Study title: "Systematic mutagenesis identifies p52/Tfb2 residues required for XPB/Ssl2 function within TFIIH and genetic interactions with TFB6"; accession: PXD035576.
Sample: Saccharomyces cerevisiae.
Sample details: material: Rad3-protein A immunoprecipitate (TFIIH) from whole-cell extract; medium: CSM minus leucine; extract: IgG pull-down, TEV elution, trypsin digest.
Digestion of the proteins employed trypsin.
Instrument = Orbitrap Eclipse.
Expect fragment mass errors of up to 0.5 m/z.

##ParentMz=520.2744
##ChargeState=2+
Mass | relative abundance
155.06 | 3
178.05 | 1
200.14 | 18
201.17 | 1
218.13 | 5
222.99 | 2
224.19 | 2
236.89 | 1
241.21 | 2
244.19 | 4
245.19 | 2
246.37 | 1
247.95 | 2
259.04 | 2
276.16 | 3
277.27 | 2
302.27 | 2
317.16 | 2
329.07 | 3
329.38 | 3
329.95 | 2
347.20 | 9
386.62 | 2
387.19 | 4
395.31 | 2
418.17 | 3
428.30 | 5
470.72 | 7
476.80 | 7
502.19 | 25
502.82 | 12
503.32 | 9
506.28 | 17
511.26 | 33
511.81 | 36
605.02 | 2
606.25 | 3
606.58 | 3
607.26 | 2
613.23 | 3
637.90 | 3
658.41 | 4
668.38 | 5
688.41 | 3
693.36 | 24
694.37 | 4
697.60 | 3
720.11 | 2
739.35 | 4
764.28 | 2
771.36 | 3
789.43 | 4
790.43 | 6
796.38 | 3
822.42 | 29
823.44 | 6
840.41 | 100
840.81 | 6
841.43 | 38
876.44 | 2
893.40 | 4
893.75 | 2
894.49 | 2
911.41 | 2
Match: AKFSSTAEAK (almost certain, 99%)
Modified residues: none; Formula: C45H74N12O16; Theoretical neutral mass: 1038.5346 Da; Intensity explained: 50%; Cleavages seen: 5 of 9; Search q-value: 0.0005; Protein: Nuclear segregation protein BFR1 (BFR1, P38934); Protein positions: 104-113; Protein's organism: Saccharomyces cerevisiae; Precursor neutral mass: 1038.534 Da; Order taken from the database: A1-K2, F3-S4, S5-T6, A7-E8
Annotation: b2 200.14, y2 218.13, y3 or b3 347.20, y4 418.17, y5-NH3 502.19, p-H2O++ 511.26, y6 606.25, y7 or b7 693.36, b8 822.42, y8 840.41, b9-NH3 876.44, b9 893.40